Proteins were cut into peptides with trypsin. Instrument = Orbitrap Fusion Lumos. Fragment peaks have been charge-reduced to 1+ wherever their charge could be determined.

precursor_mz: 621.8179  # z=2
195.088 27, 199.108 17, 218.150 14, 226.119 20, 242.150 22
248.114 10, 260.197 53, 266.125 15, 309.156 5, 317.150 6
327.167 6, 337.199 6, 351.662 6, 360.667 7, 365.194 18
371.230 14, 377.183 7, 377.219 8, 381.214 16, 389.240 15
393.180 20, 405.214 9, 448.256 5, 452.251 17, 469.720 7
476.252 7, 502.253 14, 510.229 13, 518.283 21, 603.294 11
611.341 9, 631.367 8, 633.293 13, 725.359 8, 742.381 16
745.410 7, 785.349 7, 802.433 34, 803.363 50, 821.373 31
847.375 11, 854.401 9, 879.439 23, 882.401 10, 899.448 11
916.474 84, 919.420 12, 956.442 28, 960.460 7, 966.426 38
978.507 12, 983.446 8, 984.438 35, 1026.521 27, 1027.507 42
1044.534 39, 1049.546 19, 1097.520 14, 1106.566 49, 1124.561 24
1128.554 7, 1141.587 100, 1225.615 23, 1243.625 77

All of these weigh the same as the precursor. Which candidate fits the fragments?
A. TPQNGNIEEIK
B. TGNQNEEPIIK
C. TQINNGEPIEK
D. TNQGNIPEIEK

(A)

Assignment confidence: very high, 99%
Peak annotations: 260.197 (y2+), 389.240 (y3+), 518.283 (y4+), 631.367 (y5+), 745.410 (y6+), 802.433 (y7+), 916.474 (y8+), 1044.534 (y9+), 1141.587 (y10+), 199.108 (b2+), 327.167 (b3+), 725.359 (b7+), 854.401 (b8+), 983.446 (b9+), 371.230 (y3-H2O+), 899.448 (y8-NH3+), 1026.521 (y9-H2O+), 1027.507 (y9-NH3+), 1124.561 (y10-NH3+), 309.156 (b3-H2O+), 966.426 (b9-NH3+), 226.119 (int. PQ)